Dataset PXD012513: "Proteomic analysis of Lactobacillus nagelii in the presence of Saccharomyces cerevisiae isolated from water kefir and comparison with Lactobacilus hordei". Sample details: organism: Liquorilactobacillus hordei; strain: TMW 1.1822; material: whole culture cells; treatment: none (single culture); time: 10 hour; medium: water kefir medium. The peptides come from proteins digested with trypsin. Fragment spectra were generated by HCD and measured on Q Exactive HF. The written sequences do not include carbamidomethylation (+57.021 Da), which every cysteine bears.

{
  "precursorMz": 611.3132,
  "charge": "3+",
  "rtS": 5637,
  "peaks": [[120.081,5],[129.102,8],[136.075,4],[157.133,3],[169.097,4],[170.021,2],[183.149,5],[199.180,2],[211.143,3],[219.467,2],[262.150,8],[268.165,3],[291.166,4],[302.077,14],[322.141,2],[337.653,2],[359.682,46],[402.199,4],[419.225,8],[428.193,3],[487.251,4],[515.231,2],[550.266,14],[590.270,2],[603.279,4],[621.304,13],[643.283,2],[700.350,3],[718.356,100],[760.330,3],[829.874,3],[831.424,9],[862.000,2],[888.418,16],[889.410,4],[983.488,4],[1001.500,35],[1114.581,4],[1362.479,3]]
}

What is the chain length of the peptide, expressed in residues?
Length: 17 residues.

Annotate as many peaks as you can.
- y_3+, 291.166
- y_4+, 419.225
- y_5+, 550.266
- y_6+, 621.304
- y_7+, 718.356
- y_7++, 359.682
- b_5+, 603.279
- b_8+, 888.418
- b_9+, 1001.500
- b_10+, 1114.581
- y_1-H2O+, 129.102
- y_4-NH3+, 402.199
- y_7-H2O+, 700.350
- b_9-H2O+, 983.488
- int(PA), 169.097
- int(LP-CO), 183.149
- int(LP), 211.143
- int(PAMQS), 515.231

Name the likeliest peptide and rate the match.
IKDMDLDGLLPAMQSGK, high

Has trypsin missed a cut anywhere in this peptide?
Count: 1. Location: after K2.

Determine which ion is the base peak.
Identity of m/z 718.356: y_7+ - the last 7 residues (PAMQSGK), charge 1+.